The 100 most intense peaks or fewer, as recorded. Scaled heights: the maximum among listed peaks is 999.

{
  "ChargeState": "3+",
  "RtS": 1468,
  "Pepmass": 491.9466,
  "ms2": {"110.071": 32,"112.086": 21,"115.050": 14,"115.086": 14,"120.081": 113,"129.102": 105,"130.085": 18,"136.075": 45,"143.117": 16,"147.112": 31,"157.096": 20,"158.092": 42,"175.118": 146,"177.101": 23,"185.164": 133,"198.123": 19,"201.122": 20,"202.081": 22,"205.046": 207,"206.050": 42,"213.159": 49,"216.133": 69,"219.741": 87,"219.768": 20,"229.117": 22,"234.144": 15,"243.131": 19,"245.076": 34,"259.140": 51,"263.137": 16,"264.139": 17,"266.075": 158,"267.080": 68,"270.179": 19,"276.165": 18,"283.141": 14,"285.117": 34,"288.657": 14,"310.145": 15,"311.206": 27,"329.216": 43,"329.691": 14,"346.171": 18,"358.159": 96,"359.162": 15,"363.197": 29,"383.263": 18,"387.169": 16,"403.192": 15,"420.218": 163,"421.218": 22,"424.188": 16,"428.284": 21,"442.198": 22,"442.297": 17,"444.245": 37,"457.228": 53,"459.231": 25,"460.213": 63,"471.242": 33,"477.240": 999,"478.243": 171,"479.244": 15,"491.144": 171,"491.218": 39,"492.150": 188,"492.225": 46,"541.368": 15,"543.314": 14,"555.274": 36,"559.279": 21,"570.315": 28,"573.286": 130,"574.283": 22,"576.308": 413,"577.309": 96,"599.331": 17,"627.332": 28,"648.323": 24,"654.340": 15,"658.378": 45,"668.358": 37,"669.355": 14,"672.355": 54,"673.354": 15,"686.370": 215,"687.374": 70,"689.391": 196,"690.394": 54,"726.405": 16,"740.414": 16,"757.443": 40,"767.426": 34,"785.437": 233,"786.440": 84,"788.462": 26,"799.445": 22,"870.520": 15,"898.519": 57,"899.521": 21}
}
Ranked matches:
  SKIDEIVLVGGSTR, probability 0.99
PTMs: none; Monoisotopic mass: 1472.8199 Da; Matched intensity: 71%; Cleavages seen: 12 of 13; From protein: Endoplasmic reticulum chaperone BIP (PF3D7_0917900, Q8I2X4); Residues: 351-364; Taxon: Plasmodium falciparum; Precursor neutral mass: 1472.818 Da
Identified fragments: 112.086 = Imm-R-NH3 | 115.050 = int(GG) | 129.102 = int(VG-CO) | 157.096 = int(VG) | 158.092 = y1-NH3 | 175.118 = y1 | 185.164 = int(IV-CO) | 198.123 = b2-H2O | 201.122 = int(ID-CO) | 202.081 = int(GGS) | 213.159 = int(IV) | 216.133 = b2 | 229.117 = int(ID) | 243.131 = int(EI) | 245.076 = int(DE) | 259.140 = y2-NH3 | 270.179 = int(LVG) | 276.165 = y2 | 288.657 = y6++ | 311.206 = b3-H2O | 329.216 = b3 | 346.171 = y3-NH3 | 358.159 = int(IDE) | 359.162 = int(IDE) isotope | 363.197 = y3 | 403.192 = y4-NH3 | 420.218 = y4 | 421.218 = y4 isotope | 444.245 = b4 | 457.228 = int(DEIV) | 459.231 = y5-H2O | 460.213 = y5-NH3 | 471.242 = int(IDEI) | 477.240 = y5 | 478.243 = y5 isotope | 479.244 = y5 2nd isotope | 555.274 = b5-H2O | 559.279 = y6-NH3 | 573.286 = b5 | 576.308 = y6 | 577.309 = y6 isotope | 658.378 = a6 | 668.358 = b6-H2O | 669.355 = b6-H2O isotope | 686.370 = b6 | 687.374 = b6 isotope | 689.391 = y7 | 690.394 = y7 isotope | 757.443 = a7 | 767.426 = b7-H2O | 785.437 = b7 | 786.440 = b7 isotope | 788.462 = y8 | 870.520 = a8 | 898.519 = b8 | 899.521 = b8 isotope

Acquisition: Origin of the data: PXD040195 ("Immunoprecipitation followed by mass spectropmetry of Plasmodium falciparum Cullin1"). Organism of origin: Plasmodium falciparum 3D7. Conditions of this sample: material: parasite lysate (asexual erythrocytic stages); genotype: GFP-expressing control; treatment: GFP-Trap immunoprecipitation; time: asynchronous culture; medium: RPMI 1640-albumax with human erythrocytes; extract: GFP-Trap eluate, in-gel tryptic digest. Digestion: trypsin. Spectra were acquired by HCD fragmentation; the instrument was Q Exactive HF.